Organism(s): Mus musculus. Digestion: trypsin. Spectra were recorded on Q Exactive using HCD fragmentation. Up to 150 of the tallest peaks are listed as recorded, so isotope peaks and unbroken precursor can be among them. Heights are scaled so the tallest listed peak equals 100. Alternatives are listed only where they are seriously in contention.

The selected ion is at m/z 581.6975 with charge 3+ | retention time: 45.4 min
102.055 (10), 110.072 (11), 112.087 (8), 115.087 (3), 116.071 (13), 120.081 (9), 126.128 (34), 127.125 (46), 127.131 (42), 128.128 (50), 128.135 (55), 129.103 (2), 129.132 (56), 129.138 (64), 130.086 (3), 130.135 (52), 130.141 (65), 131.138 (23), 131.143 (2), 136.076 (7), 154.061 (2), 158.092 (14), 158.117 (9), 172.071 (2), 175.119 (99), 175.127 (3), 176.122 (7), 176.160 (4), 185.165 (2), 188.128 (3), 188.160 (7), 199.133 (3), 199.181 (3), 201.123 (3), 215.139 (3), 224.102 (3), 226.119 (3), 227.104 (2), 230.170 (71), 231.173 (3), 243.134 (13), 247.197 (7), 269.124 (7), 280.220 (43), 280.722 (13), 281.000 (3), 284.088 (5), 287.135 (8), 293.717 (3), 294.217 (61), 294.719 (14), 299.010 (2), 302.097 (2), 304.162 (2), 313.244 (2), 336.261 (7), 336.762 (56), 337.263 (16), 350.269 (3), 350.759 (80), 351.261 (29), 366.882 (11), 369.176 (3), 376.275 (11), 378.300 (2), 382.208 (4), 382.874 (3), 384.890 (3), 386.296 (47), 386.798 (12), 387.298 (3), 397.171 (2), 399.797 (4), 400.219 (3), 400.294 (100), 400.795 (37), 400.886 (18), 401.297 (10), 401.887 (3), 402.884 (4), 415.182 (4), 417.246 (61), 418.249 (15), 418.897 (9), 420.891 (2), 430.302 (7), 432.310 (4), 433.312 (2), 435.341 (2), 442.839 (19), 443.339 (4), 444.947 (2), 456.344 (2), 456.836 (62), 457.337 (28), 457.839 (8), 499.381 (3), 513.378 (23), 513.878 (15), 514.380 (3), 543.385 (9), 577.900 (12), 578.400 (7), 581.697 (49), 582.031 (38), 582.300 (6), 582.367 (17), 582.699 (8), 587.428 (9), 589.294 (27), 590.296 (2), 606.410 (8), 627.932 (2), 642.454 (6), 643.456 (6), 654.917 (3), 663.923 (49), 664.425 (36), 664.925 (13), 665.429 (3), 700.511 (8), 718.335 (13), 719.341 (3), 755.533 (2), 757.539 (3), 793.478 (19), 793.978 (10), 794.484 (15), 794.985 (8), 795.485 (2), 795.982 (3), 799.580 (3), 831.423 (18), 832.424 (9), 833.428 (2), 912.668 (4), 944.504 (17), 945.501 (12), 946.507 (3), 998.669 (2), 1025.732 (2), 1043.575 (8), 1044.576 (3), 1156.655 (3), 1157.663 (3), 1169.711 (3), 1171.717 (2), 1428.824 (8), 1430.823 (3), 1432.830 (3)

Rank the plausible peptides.
(+229.16)-K(+229.16)LVIIEGDLER (prob. 0.99)

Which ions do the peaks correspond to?
175.119  y1
304.162  y2
417.246  y3
589.294  y5
718.335  y6
831.423  y7
944.504  y8
1043.575  y9
1156.655  y10
587.428  b1
294.217  b1++
700.511  b2
350.759  b2++
799.580  b3
400.294  b3++
912.668  b4
456.836  b4++
513.378  b5++
577.900  b6++
606.410  b7++
663.923  b8++
158.092  y1-NH3
287.135  y2-NH3
400.219  y3-NH3
654.917  b8-H2O++
581.697  parent+++
215.139  int. IE-CO
243.134  int. IE
284.088  int. EGD-H2O
302.097  int. EGD
415.182  int. IEGD
102.055  immonium E
112.087  immonium R-NH3
230.170  intact tag
126.128  tag reporter
127.125  tag reporter
127.131  tag reporter
128.128  tag reporter
128.135  tag reporter
129.132  tag reporter
129.138  tag reporter
130.135  tag reporter
130.141  tag reporter
131.138  tag reporter
131.143  tag reporter
176.122  y1 isotope
231.173  intact tag isotope
294.719  b1++ isotope
351.261  b2++ isotope
400.795  b3++ isotope
401.297  b3++ 2nd isotope
418.249  y3 isotope
457.337  b4++ isotope
457.839  b4++ 2nd isotope
513.878  b5++ isotope
514.380  b5++ 2nd isotope
578.400  b6++ isotope
582.031  parent+++ isotope
582.367  parent+++ 2nd isotope
582.699  parent+++ 3rd isotope
590.296  y5 isotope
664.425  b8++ isotope
664.925  b8++ 2nd isotope
665.429  b8++ 3rd isotope
719.341  y6 isotope
832.424  y7 isotope
833.428  y7 2nd isotope
945.501  y8 isotope
946.507  y8 2nd isotope
1044.576  y9 isotope
1157.663  y10 isotope

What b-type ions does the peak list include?
b1, b2, b3, b4, b5, b6, b7 and b8.